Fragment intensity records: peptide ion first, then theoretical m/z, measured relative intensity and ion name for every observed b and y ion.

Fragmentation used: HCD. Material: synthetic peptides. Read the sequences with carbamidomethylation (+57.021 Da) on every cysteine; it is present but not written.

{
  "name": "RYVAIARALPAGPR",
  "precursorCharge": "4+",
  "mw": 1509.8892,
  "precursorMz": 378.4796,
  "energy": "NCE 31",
  "mz": [136.589, 175.119, 249.145, 272.172, 301.184, 320.172, 329.193, 400.230, 415.753, 419.240, 451.272, 452.270, 454.775, 490.277, 497.283, 507.814, 511.317, 546.835, 674.398, 681.404],
  "intensity": [0.020, 0.190, 0.160, 0.150, 0.030, 0.130, 0.490, 0.530, 0.560, 0.200, 0.540, 0.060, 0.200, 0.220, 0.220, 1.000, 0.170, 0.100, 0.030, 0.030],
  "label": ["y2++", "y1", "y5++", "y2", "b8+++", "b2", "y3", "y4", "b7++", "b3", "b8++", "y13+++", "y9++", "b4", "y5", "b9++", "y10++", "y11++", "b6", "y7"]
}

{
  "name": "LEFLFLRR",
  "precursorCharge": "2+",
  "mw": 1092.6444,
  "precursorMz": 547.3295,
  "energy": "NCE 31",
  "mz": [175.119, 243.134, 390.202, 426.266, 490.787, 591.373, 919.540],
  "intensity": [0.670, 0.480, 0.290, 1.000, 0.190, 0.150, 0.230],
  "label": ["y1", "b2", "b3", "y6++", "y7++", "y4", "b7"]
}

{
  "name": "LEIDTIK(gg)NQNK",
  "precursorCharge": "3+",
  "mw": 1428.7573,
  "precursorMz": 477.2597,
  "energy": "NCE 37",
  "mz": [147.113, 243.134, 261.156, 356.218, 389.214, 429.743, 471.245, 503.257, 572.293, 745.395, 858.479, 959.527, 1074.554],
  "intensity": [0.200, 1.000, 0.400, 0.070, 0.130, 0.080, 0.100, 0.880, 0.140, 0.860, 0.210, 0.160, 0.230],
  "label": ["y1", "b2", "y2", "b3", "y3", "y6++", "b4", "y4", "b5", "y5", "y6", "y7", "y8"]
}

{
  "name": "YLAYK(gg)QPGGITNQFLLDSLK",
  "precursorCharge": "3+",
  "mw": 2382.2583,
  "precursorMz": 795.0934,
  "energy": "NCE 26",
  "mz": [147.113, 260.197, 277.155, 347.229, 348.192, 441.229, 462.256, 482.279, 511.255, 518.267, 539.301, 546.777, 575.340, 589.824, 603.319, 653.843, 674.877, 688.424, 703.388, 710.865, 751.914, 753.393, 774.894, 815.944, 835.492, 848.428, 881.452, 937.013, 961.512, 963.551, 978.504, 1018.544, 1019.026, 1035.526, 1054.063, 1077.594, 1092.547, 1110.605, 1178.642, 1205.631, 1291.726, 1306.679, 1348.747, 1405.769, 1420.722, 1502.821, 1630.880],
  "intensity": [0.060, 0.040, 1.000, 0.160, 0.500, 0.010, 0.230, 0.030, 0.070, 0.010, 0.040, 0.030, 0.250, 0.180, 0.050, 0.050, 0.010, 0.310, 0.030, 0.050, 0.840, 0.210, 0.080, 0.140, 0.520, 0.040, 0.390, 0.320, 0.020, 0.200, 0.020, 0.340, 0.360, 0.040, 0.940, 0.330, 0.090, 0.090, 0.460, 0.130, 0.040, 0.040, 0.060, 0.050, 0.020, 0.430, 0.050],
  "label": ["y1", "y2", "b2", "y3", "b3", "b6++", "y4", "y8++", "b4", "b8++", "y9++", "b9++", "y5", "y10++", "b10++", "b11++", "y12++", "y6", "y13++", "b12++", "y14++", "b5", "b13++", "y15++", "y7", "b14++", "b6", "y16++", "b16++", "y8", "b7", "y17++", "b17++", "b8", "y18++", "y9", "b9", "y19++", "y10", "b10", "y11", "b11", "y12", "y13", "b12", "y14", "y15"]
}

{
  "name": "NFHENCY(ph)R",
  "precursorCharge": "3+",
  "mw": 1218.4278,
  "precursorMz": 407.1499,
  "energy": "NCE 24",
  "mz": [175.119, 262.119, 289.593, 321.635, 346.615, 399.178, 418.149, 479.665, 528.220, 553.200, 578.179, 692.222, 821.265],
  "intensity": [0.670, 0.010, 0.350, 0.030, 0.030, 0.010, 1.000, 0.590, 0.050, 0.860, 0.360, 0.130, 0.160],
  "label": ["y1", "b2", "y3++", "b5++", "y4++", "b3", "y2", "y6++", "b4", "y7++", "y3", "y4", "y5"]
}

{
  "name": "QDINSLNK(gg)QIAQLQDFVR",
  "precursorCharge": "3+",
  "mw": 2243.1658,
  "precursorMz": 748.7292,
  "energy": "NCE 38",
  "mz": [175.119, 244.093, 274.187, 357.177, 389.216, 421.256, 471.220, 514.262, 536.283, 558.252, 664.341, 671.336, 730.404, 777.425, 785.379, 787.426, 887.484, 905.484, 976.521, 1027.517, 1089.605, 1217.664, 1459.802, 1573.844],
  "intensity": [0.200, 0.300, 0.060, 0.180, 0.010, 0.380, 0.020, 0.020, 0.190, 0.020, 0.370, 0.050, 0.020, 0.470, 0.040, 0.020, 0.080, 0.440, 1.000, 0.010, 0.470, 0.220, 0.050, 0.030],
  "label": ["y1", "b2", "y2", "b3", "y6++", "y3", "b4", "b8++", "y4", "b5", "y5", "b6", "y11++", "y6", "b7", "y12++", "y14++", "y7", "y8", "b8", "y9", "y10", "y11", "y12"]
}

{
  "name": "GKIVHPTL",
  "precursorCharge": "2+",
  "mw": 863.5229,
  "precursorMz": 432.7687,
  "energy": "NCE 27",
  "mz": [132.102, 186.124, 233.150, 268.171, 299.208, 330.202, 367.221, 398.276, 404.258, 467.261, 535.335, 566.330, 679.414, 733.436],
  "intensity": [0.230, 0.810, 0.220, 0.030, 0.190, 1.000, 0.290, 0.140, 0.060, 0.280, 0.840, 0.290, 0.830, 0.020],
  "label": ["y1", "b2", "y2", "b5++", "b3", "y3", "b7++", "b4", "y7++", "y4", "b5", "y5", "y6", "b7"]
}

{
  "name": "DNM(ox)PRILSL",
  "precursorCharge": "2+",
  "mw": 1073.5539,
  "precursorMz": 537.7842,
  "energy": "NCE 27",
  "mz": [132.102, 219.134, 230.077, 315.637, 332.218, 372.179, 377.113, 423.249, 428.721, 472.237, 480.271, 601.403, 630.266, 698.456, 743.350, 845.491, 856.435, 943.467],
  "intensity": [0.230, 0.740, 0.240, 0.030, 0.040, 0.050, 0.290, 0.130, 0.070, 0.100, 0.020, 0.020, 0.050, 1.000, 0.190, 0.180, 0.590, 0.240],
  "label": ["y1", "y2", "b2", "b5++", "y3", "b6++", "b3", "y7++", "b7++", "b8++", "y8++", "y5", "b5", "y6", "b6", "y7", "b7", "b8"]
}

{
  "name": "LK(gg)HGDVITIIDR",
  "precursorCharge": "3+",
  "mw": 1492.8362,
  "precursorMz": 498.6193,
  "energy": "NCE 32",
  "mz": [175.119, 258.661, 290.146, 309.184, 333.172, 356.229, 382.706, 403.230, 439.248, 489.772, 493.288, 516.314, 550.310, 569.814, 617.362, 665.337, 690.883, 730.446, 764.405, 829.514, 877.489, 944.541, 978.537, 1001.563],
  "intensity": [0.200, 0.010, 0.070, 0.020, 0.060, 0.020, 0.090, 0.430, 0.020, 0.020, 0.030, 0.340, 0.010, 0.040, 1.000, 0.120, 0.010, 0.140, 0.370, 0.020, 0.060, 0.010, 0.020, 0.010],
  "label": ["y1", "y4++", "y2", "y5++", "b5++", "b2", "b6++", "y3", "b7++", "b8++", "b3", "y4", "b4", "y10++", "y5", "b5", "y11++", "y6", "b6", "y7", "b7", "y8", "b8", "y9"]
}

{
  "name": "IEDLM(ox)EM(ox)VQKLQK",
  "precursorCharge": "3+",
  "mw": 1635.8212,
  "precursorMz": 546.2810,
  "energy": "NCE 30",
  "mz": [147.113, 243.134, 275.171, 358.161, 388.255, 445.760, 471.245, 510.281, 516.350, 583.799, 640.341, 644.409, 697.855, 743.477, 762.376, 890.513, 1019.555],
  "intensity": [0.330, 0.550, 0.140, 0.220, 0.150, 0.030, 0.020, 0.050, 0.160, 0.160, 0.270, 0.150, 1.000, 0.120, 0.870, 0.050, 0.100],
  "label": ["y1", "b2", "y2", "b3", "y3", "y7++", "b4", "y8++", "y4", "y9++", "y10++", "y5", "y11++", "y6", "y12++", "y7", "y8"]
}

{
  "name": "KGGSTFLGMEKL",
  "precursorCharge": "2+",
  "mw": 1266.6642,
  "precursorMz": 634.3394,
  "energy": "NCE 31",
  "mz": [132.102, 186.124, 243.145, 260.197, 330.177, 389.239, 431.225, 568.792, 577.301, 578.293, 690.385, 691.377, 748.399, 837.454, 879.439, 938.502, 1008.482, 1025.534, 1082.555, 1136.577, 1139.577],
  "intensity": [0.033, 0.067, 0.017, 0.483, 0.033, 0.117, 0.033, 0.067, 0.200, 0.350, 0.083, 0.250, 0.267, 0.050, 0.500, 0.050, 1.000, 0.100, 0.083, 0.050, 0.333],
  "label": ["y1", "b2", "b3", "y2", "b4", "y3", "b5", "b11++", "y5", "b6", "y6", "b7", "b8", "y7", "b9", "y8", "b10", "y9", "y10", "b11", "y11"]
}

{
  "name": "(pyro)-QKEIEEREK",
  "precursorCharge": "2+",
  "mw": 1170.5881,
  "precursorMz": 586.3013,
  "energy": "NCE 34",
  "mz": [147.113, 240.134, 276.155, 369.177, 402.217, 432.257, 448.727, 466.738, 482.261, 513.249, 530.785, 561.299, 611.304, 690.342, 740.346, 803.426, 896.447, 932.468, 1025.490],
  "intensity": [0.100, 0.560, 0.030, 0.600, 0.020, 0.200, 0.030, 0.060, 0.200, 0.060, 0.020, 0.480, 0.060, 1.000, 0.020, 0.530, 0.070, 0.440, 0.080],
  "label": ["y1", "b2", "y2", "b3", "y6++", "y3", "b7++", "y7++", "b4", "b8++", "y8++", "y4", "b5", "y5", "b6", "y6", "b7", "y7", "b8"]
}

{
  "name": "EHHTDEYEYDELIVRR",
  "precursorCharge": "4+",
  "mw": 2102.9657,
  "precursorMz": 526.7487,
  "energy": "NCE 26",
  "mz": [175.119, 267.109, 272.190, 310.625, 328.732, 355.201, 375.146, 393.253, 404.168, 450.767, 452.570, 456.678, 521.199, 532.298, 596.820, 613.295, 620.242, 658.982, 678.351, 742.873, 749.285, 800.386, 912.348, 1041.391],
  "intensity": [0.030, 0.010, 0.020, 0.050, 0.060, 0.050, 0.090, 0.160, 0.030, 0.250, 0.070, 0.070, 0.070, 1.000, 0.810, 0.030, 0.040, 0.030, 0.360, 0.130, 0.150, 0.030, 0.040, 0.020],
  "label": ["y1", "b2", "y4++", "b5++", "y5++", "y8+++", "b6++", "y6++", "b3", "y7++", "y10+++", "b7++", "b8++", "y8++", "y9++", "y14+++", "b5", "y15+++", "y10++", "y11++", "b6", "y12++", "b7", "b8"]
}